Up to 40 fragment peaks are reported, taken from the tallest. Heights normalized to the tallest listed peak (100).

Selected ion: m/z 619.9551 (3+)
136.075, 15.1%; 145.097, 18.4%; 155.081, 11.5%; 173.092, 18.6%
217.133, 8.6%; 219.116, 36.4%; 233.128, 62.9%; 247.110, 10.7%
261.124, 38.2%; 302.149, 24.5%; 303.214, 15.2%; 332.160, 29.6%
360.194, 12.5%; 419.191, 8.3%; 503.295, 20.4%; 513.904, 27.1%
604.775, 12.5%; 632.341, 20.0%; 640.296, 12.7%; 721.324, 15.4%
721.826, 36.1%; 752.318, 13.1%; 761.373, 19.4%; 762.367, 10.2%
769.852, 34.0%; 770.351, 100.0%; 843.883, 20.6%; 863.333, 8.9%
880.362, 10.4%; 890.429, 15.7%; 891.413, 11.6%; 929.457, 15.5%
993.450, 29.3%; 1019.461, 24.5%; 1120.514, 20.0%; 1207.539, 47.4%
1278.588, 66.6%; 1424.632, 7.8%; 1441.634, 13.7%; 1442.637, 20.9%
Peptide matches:
#1 ATFPYASTEEEEAERK - 0.99
Modifications: none | Formula: C80H120N20O31 | Precursor mass error: +0.3 ppm | Matched intensity: 60% | Backbone bonds with an ion: 12 of 15 | Species: Sordaria macrospora | Measured neutral mass: 1856.843 Da | Order not fixed by the main ion series: A1-T2, A13-E14, R15-K16
Annotated peaks:
136.08: imm Y
145.10: a2
155.08: b2-H2O
173.09: b2
233.13: PY-CO internal
261.12: PY internal
302.15: b3-H2O
303.21: y2
332.16: PYA internal
419.19: PYAS internal
503.30: y4
632.34: y5
721.32: y12^2
761.37: y6
769.85: y13^2
890.43: y7
1019.46: y8
1120.51: y9
1207.54: y10
1278.59: y11
1424.63: y12-NH3
1441.63: y12
1442.64: y12 iso1

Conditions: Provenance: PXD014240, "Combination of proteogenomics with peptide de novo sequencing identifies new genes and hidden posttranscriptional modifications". This sample is of Sordaria macrospora origin. Sample conditions: strain: R19027 (wild type); genotype: wild type; genome: PRJNA391581; material: mycelium; time: 7 days; medium: BMM liquid medium; method: trypsin digestion, pH 8. Proteins were cut into peptides with trypsin.